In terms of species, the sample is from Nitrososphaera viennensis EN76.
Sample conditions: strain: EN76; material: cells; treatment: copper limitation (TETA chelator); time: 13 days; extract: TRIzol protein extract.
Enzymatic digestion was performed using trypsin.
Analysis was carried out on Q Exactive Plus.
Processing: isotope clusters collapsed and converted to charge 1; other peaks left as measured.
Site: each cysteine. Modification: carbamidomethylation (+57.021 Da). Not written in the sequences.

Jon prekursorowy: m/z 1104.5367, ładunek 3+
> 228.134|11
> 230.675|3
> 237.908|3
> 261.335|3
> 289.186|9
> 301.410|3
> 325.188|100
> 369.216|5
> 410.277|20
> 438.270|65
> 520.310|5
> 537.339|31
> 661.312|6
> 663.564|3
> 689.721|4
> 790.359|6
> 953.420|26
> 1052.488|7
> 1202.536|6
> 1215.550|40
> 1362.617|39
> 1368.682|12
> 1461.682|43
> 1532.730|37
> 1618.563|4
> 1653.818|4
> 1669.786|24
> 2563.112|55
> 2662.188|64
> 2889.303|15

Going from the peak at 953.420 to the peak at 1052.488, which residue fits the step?
With a residue mass of 99.068, valine (V) matches the gap of 99.068.

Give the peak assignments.
289.186 = y3 | 661.312 = y6 | 790.359 = y7 | 953.420 = y8 | 1052.488 = y9 | 1215.550 = y10 | 1362.617 = y11 | 1461.682 = y12 | 1532.730 = y13 | 1669.786 = y14 | 2563.112 = y22 | 2662.188 = y23 | 2889.303 = y25 | 537.339 = b5 | 520.310 = b5-NH3 | 228.134 = int(IN) | 325.188 = int(PIN) | 438.270 = int(IPIN)

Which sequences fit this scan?
VIPINLVCETGMTDVHAVFYVYENEEAAK
ID confidence: confident, 99%

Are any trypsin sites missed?
It has none.